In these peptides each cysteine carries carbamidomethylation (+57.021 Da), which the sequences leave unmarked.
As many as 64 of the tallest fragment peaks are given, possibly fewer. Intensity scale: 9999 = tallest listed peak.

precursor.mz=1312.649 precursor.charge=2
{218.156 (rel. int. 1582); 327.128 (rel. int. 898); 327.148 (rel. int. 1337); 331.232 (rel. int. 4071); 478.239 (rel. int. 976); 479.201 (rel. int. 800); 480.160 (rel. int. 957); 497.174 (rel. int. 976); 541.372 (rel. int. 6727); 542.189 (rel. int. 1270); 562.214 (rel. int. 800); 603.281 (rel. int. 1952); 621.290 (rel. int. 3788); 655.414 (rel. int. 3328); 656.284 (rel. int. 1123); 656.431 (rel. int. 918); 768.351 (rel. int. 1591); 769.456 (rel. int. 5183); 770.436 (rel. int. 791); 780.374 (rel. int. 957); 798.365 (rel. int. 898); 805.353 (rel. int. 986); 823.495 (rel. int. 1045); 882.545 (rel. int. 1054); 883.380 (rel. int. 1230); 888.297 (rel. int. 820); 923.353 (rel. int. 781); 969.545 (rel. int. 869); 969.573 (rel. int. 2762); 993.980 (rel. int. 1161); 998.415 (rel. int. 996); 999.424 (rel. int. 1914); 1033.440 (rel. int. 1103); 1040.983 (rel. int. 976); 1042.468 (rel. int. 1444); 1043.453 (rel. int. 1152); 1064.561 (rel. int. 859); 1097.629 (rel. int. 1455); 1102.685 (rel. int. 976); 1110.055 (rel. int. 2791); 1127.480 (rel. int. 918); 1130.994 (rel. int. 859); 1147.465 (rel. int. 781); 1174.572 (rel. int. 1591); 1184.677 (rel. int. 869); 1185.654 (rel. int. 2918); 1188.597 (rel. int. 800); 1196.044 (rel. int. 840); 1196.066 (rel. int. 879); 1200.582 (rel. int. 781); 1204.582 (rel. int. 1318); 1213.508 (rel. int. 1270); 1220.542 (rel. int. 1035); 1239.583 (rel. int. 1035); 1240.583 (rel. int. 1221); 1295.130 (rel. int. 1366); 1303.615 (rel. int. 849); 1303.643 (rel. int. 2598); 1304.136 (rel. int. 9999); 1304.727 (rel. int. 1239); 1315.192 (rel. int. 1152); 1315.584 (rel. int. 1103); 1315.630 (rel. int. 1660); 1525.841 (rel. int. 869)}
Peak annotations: 331.232 [y(3) +IAK], 541.372 [y(5) +PL], 655.414 [y(6) +N], 769.456 [y(7) +N], 882.545 [y(8) +I], 969.573 [y(9) +S], 1097.629 [y(10) +Q], 1184.677 [y(11) +S], 1525.841 [y(14) +NNL], 1110.055 [y(20) 2+], 1174.572 [y(21) 2+ +E], 621.290 [b(5)], 768.351 [b(6) +F], 883.380 [b(7) +D], 998.415 [b(8) +D], 1213.508 [b(10) +TN], 993.980 [y(18)-NH3 2+], 603.281 [b(5)-H2O], 1303.643 [precursor-H2O 2+], 1304.136 [precursor-NH3 2+]
Suggested sequence: YIESQFDDTNNLSQSINNPLIAK (near certain, 99%)
Formula: C114H178N30O41; Theoretical neutral mass: 2623.2766 Da; Matched intensity: 54%; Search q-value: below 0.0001; Observed mass: 2623.283 Da

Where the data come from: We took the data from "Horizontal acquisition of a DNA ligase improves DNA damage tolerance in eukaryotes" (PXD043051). Taxon: Adineta vaga. Sample conditions: material: whole animal soluble protein extract. Protein digestion was performed with trypsin. Spectra from timsTOF Pro.